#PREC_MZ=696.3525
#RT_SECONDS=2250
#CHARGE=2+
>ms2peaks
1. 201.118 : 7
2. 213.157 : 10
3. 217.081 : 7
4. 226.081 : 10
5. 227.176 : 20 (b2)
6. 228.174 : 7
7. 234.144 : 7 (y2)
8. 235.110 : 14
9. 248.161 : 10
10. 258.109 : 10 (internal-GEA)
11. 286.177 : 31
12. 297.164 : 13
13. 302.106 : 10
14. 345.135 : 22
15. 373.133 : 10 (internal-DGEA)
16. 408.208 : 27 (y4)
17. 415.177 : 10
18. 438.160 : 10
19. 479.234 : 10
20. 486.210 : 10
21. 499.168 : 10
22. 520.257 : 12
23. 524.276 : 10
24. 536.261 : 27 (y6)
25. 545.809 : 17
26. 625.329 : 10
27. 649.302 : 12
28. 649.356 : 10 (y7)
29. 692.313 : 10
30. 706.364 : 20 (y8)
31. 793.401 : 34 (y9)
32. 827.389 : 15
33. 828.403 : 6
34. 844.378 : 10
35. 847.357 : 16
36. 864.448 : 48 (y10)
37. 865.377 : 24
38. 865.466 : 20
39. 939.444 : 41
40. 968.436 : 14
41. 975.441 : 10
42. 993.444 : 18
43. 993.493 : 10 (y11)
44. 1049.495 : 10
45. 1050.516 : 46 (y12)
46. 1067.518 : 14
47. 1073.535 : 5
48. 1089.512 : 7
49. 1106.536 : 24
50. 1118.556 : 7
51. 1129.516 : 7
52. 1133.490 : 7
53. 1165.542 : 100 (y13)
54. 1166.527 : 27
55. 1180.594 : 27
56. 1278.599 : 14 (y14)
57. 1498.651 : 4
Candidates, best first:
* LLDGEASGLGASSSK [99%]
Modifications: none
Formula: C57H98N16O24
Calculated mass: 1390.6940 Da
Precursor error: -2.5 ppm
Matched intensity: 40%
Bond coverage: 11 of 14
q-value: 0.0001
Protein: Keratin, type I cytoskeletal 13 (krt13, Q8JFQ6)
Location: 420-434
Measured neutral mass: 1390.690 Da
Residues the ladder does not order: G10-A11, S14-K15

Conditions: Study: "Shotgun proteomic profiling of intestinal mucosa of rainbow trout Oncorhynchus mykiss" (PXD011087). Source organism: Oncorhynchus mykiss. Conditions of this sample: material: posterior intestinal mucosa; treatment: mock exposure (sterile tryptic soya broth); time: 3 days post exposure; extract: FASP tryptic digest. Proteins were subjected to digestion with trypsin. Spectra from TripleTOF 5600.